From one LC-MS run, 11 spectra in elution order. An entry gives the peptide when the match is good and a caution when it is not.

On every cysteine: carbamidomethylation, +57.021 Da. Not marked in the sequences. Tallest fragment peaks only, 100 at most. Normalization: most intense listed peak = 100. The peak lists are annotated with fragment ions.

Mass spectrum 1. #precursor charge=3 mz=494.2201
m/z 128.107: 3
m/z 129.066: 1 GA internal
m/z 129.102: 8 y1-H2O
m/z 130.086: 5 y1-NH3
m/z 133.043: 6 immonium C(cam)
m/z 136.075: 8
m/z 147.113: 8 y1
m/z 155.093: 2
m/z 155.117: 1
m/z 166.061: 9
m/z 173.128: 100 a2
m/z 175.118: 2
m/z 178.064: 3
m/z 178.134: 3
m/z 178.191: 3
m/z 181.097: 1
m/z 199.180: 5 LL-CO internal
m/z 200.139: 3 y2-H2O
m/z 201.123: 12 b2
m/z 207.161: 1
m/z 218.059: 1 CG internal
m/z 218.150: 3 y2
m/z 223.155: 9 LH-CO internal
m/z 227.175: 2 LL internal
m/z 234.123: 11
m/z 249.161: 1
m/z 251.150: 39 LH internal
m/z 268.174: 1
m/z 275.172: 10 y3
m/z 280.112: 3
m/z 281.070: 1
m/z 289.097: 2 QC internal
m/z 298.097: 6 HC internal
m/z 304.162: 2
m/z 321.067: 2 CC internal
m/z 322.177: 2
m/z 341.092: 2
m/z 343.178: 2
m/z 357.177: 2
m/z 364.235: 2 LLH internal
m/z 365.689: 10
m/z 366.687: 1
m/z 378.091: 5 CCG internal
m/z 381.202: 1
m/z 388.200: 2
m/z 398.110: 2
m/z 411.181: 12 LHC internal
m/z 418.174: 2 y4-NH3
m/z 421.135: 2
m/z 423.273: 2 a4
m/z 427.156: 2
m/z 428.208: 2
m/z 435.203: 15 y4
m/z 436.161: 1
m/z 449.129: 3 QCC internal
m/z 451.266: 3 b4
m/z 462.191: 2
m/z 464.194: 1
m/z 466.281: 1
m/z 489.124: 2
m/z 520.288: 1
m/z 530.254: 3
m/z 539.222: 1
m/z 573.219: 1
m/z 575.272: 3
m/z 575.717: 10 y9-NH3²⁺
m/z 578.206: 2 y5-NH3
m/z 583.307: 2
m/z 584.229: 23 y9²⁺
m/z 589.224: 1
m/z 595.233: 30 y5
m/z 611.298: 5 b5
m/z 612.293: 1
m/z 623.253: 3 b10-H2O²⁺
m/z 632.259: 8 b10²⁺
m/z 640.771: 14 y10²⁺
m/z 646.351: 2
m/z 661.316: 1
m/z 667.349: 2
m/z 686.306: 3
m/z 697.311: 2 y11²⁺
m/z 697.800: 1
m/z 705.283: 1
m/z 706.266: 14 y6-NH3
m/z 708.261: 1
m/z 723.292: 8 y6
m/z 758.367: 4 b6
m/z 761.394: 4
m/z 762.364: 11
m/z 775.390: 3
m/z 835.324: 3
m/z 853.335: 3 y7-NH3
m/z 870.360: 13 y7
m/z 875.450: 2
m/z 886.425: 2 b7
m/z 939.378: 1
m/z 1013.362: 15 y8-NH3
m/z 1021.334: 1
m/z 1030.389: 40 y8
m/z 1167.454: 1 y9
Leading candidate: SLLHCFQCCGAK
Estimated confidence: confident, 99%
Calculated monoisotopic mass: 1479.6421 Da | Bond coverage: 11 of 11 | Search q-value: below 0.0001 | Taxon: Homo sapiens | Stretches of unproven order: none

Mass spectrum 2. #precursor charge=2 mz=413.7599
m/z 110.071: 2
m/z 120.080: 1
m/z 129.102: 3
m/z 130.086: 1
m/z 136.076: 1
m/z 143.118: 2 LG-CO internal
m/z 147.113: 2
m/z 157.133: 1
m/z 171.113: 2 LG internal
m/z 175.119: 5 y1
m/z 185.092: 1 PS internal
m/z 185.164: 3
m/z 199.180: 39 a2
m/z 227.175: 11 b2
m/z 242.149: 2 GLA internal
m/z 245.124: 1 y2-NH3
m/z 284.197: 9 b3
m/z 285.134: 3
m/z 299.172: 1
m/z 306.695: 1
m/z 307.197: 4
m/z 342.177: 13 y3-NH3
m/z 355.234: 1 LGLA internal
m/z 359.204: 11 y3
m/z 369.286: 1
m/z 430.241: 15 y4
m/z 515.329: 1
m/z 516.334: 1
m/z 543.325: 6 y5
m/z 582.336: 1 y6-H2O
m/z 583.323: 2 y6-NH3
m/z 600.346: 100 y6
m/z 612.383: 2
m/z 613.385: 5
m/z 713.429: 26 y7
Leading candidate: ILGLAPSR
Estimated confidence: confident, 99%
Calculated monoisotopic mass: 825.5072 Da | Bond coverage: 6 of 7 | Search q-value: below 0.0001 | Taxon: Homo sapiens | Stretches of unproven order: P6-S7

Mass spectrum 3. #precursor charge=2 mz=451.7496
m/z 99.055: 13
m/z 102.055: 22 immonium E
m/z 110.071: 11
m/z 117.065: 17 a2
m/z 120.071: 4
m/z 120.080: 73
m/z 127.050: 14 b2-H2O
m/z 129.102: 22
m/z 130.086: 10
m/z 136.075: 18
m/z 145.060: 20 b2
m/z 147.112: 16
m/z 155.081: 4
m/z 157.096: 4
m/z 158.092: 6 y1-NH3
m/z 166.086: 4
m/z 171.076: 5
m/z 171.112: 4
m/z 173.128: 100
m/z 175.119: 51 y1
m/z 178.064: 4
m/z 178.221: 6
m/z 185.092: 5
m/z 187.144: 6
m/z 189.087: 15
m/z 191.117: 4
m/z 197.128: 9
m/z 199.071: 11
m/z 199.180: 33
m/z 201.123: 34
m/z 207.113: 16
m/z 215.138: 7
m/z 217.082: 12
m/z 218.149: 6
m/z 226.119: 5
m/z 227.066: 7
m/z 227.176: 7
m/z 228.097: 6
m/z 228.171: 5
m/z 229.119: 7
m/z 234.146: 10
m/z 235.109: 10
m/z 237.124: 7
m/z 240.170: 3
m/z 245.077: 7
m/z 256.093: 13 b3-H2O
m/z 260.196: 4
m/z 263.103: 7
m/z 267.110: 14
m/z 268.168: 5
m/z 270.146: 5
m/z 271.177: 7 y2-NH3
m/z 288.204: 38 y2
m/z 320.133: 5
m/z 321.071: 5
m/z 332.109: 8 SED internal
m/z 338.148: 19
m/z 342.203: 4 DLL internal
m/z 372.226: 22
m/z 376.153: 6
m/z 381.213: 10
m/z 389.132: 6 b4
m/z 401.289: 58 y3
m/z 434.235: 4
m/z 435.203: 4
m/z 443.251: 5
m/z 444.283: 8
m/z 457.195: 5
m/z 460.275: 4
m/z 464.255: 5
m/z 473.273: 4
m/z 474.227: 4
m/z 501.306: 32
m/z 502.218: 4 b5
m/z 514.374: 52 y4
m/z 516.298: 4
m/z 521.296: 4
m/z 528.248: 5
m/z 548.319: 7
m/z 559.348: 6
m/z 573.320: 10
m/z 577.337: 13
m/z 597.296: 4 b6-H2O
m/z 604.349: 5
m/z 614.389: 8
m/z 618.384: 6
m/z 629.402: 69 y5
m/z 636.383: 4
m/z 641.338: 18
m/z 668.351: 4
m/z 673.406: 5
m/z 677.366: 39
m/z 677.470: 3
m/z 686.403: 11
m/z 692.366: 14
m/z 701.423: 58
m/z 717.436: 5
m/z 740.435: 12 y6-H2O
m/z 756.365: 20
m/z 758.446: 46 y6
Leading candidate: GSEDLLLR
Estimated confidence: confident, 99%
Calculated monoisotopic mass: 901.4869 Da | Bond coverage: 6 of 7 | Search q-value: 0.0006 | Taxon: Homo sapiens | Stretches of unproven order: G1-S2

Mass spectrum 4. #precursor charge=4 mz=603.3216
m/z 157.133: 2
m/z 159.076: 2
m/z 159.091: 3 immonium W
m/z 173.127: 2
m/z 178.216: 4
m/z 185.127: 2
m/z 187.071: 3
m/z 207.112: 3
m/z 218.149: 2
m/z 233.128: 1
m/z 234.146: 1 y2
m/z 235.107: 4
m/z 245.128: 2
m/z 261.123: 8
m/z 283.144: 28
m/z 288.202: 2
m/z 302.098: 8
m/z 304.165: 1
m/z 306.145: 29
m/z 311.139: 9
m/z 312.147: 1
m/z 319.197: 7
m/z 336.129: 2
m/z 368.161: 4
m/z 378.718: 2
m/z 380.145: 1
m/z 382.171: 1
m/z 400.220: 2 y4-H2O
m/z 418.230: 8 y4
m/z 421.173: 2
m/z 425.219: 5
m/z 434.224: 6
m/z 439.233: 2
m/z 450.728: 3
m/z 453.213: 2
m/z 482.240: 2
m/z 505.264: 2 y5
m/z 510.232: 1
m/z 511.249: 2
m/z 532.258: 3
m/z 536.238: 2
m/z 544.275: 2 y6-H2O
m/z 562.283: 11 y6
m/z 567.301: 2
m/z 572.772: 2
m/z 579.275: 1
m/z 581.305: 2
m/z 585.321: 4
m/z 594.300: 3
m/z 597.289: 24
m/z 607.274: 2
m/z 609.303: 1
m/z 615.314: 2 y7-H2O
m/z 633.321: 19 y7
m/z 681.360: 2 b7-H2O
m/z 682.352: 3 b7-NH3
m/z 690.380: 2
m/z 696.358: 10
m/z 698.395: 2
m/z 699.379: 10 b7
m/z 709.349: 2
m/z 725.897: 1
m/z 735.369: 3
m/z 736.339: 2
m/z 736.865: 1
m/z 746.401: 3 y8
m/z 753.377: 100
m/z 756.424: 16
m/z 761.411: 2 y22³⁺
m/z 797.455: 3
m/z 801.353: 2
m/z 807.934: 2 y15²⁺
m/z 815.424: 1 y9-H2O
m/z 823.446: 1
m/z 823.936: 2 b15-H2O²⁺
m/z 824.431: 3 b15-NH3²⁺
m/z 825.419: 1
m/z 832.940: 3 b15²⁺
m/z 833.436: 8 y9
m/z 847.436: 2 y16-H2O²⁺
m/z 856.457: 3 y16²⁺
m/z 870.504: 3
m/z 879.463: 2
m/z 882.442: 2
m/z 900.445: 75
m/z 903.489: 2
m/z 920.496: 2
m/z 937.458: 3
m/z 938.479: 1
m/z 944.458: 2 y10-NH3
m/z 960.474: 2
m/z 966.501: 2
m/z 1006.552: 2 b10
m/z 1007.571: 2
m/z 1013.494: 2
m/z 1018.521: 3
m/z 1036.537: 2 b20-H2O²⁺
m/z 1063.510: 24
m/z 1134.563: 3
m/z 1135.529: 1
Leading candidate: KLASQGNPPLKEWQSLAGSPSSK
Estimated confidence: confident, 99%
Calculated monoisotopic mass: 2409.2652 Da | Bond coverage: 11 of 22 | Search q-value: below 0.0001 | Taxon: Homo sapiens | Stretches of unproven order: L2-N7, P9-L10, K11-Q14, P20-S21, S22-K23
Likely co-fragmented peptide: AAYFGVYDTAK, charge 2, m/z 603.29; its peaks: 218.149 is y2, 306.145 is b3, 319.197 is y3, 434.224 is y4, 453.213 is b4, 510.232 is b5, 597.289 is y5, 609.303 is b6, 696.358 is y6, 753.377 is y7, 900.445 is y8, 1063.510 is y9

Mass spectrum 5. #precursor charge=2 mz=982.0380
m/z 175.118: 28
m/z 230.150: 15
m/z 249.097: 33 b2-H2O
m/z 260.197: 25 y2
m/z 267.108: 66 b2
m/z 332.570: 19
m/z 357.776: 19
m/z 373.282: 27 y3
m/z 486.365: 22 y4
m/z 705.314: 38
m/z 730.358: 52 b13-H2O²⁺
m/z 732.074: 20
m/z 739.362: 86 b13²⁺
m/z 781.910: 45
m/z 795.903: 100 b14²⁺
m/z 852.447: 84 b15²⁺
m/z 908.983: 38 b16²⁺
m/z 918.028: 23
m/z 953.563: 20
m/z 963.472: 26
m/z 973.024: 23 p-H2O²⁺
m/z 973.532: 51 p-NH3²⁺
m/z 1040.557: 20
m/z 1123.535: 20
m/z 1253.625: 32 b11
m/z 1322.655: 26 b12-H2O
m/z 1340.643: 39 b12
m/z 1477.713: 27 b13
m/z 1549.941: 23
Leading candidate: EHFTEGSRPVLSHLLLK
Estimated confidence: fairly confident, 90%
Calculated monoisotopic mass: 1962.0687 Da | Bond coverage: 7 of 16 | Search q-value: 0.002 | Taxon: Homo sapiens | Stretches of unproven order: E1-H2, F3-L11

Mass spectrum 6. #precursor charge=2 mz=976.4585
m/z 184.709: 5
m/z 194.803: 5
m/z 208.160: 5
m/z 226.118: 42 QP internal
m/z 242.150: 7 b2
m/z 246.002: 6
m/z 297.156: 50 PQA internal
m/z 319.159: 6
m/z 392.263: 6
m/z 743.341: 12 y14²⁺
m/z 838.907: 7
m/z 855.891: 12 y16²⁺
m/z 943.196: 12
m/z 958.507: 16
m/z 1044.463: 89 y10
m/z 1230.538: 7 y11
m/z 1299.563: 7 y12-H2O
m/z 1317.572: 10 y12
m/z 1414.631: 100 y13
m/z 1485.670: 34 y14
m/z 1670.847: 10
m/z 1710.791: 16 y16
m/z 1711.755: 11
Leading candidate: LQPQAPSWPAAEEGEGER
Estimated confidence: fairly confident, 90%
Calculated monoisotopic mass: 1950.9072 Da | Bond coverage: 6 of 17 | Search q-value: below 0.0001 | Taxon: Homo sapiens | Stretches of unproven order: L1-Q2, P3-Q4, P9-R18

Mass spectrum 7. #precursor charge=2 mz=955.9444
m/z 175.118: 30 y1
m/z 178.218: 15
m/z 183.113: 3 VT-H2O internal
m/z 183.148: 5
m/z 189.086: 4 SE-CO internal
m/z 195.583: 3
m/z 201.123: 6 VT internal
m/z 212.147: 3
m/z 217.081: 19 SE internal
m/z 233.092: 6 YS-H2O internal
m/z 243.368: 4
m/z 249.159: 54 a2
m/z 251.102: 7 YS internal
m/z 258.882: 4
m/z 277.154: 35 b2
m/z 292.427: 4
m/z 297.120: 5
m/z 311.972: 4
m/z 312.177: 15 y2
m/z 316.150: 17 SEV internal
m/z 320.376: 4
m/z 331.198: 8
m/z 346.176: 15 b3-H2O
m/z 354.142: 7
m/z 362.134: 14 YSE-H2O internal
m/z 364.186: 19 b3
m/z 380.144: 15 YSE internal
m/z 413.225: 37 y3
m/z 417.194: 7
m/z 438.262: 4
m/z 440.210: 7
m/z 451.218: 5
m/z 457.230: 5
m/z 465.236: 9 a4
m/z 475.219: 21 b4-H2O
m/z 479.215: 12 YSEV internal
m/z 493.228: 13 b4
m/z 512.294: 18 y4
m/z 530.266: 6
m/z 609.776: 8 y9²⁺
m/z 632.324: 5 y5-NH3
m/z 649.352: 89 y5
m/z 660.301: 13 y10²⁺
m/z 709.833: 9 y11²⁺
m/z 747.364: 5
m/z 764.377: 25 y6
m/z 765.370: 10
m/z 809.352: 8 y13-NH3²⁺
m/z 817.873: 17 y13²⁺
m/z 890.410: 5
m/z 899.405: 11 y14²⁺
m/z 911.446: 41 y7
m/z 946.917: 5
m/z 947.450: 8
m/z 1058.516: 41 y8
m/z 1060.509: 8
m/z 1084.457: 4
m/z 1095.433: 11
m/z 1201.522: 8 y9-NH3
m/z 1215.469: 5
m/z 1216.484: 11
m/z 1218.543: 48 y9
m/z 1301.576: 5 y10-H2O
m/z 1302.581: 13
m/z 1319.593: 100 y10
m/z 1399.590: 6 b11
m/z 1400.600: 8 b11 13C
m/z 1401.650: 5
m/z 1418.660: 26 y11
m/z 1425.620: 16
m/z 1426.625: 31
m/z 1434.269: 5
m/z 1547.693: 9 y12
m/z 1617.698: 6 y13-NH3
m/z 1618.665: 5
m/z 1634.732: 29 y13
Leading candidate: IYSEVTCFFDHVTHR
Estimated confidence: confident, 99%
Calculated monoisotopic mass: 1909.8781 Da | Bond coverage: 14 of 14 | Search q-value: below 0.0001 | Taxon: Homo sapiens | Stretches of unproven order: none

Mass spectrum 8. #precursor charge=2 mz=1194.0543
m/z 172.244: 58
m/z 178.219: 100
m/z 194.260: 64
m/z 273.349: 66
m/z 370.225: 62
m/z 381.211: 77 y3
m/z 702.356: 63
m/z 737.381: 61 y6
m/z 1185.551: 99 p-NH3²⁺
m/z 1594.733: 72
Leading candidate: QYDEEKCELLDQVQDLSFK
Estimated confidence: tentative, 60%

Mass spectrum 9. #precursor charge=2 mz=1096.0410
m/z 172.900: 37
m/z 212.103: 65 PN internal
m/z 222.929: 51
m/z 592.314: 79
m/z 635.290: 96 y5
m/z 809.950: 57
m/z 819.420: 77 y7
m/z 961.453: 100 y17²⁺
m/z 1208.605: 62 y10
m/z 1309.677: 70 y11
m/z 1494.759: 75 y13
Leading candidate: GLVPNTDGQTFEIAISNQMR
Estimated confidence: fairly confident, 90%
Calculated monoisotopic mass: 2190.0739 Da | Bond coverage: 6 of 19 | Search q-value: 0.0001 | Taxon: Homo sapiens | Stretches of unproven order: G1-V3, P4-D7, G8-Q9, F11-I13, A14-I15, S16-R20

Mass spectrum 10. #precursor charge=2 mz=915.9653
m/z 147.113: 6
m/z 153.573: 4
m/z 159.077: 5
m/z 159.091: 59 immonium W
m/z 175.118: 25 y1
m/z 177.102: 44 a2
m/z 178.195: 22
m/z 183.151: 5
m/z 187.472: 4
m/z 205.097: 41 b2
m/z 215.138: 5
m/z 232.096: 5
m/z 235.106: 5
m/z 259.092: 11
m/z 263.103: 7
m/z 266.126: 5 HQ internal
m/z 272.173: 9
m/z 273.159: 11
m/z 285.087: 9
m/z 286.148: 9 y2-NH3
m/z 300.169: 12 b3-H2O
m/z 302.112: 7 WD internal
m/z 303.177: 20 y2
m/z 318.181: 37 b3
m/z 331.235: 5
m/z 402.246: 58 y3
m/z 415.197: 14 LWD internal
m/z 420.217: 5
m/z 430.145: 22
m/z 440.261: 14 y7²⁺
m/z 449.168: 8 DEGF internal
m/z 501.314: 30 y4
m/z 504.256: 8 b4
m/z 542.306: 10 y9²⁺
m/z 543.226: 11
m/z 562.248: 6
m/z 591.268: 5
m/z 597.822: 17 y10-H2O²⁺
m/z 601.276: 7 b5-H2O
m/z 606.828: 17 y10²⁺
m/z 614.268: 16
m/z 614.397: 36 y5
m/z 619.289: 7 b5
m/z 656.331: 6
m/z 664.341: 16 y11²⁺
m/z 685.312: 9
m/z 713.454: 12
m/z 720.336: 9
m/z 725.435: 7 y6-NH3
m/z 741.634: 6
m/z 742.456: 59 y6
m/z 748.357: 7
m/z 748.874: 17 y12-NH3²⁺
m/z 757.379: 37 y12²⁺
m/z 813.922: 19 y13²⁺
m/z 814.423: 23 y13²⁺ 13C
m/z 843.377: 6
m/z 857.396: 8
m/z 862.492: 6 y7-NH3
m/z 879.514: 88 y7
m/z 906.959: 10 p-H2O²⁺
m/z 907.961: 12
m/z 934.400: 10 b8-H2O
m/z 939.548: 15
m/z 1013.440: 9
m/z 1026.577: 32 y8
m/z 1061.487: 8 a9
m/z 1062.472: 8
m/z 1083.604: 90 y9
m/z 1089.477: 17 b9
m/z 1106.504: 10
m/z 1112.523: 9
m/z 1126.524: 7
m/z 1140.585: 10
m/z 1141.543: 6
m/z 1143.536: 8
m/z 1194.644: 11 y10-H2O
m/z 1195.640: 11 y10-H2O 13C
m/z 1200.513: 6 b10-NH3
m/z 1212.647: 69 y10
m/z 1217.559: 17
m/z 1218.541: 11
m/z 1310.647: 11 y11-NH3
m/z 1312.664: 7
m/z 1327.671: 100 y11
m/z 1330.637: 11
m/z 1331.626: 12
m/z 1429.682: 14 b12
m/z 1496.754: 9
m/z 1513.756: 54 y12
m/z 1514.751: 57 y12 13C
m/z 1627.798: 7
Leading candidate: GFLWDEGFHQLVVQR
Estimated confidence: confident, 99%
Calculated monoisotopic mass: 1829.9213 Da | Bond coverage: 13 of 14 | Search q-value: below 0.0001 | Taxon: Homo sapiens | Stretches of unproven order: G1-F2

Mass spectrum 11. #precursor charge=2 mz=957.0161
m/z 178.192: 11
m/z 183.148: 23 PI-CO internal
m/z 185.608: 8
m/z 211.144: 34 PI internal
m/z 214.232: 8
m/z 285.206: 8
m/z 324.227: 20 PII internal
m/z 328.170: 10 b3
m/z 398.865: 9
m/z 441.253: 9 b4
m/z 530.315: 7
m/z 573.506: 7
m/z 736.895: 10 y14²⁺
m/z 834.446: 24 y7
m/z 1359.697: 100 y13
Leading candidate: MVPIIPGGNSIPLTFSNR
Estimated confidence: tentative, 60%

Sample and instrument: Sample: Homo sapiens. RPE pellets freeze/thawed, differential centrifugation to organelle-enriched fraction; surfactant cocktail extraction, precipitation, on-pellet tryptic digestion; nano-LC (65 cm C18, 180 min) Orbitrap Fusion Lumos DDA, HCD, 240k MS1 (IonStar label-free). Sample conditions: material: retinal pigment epithelium, organelle-enriched fraction; clinical group: no AMD (Minnesota Grading System stage 1). The peptides come from proteins digested with trypsin. Spectra were acquired on Orbitrap Fusion Lumos.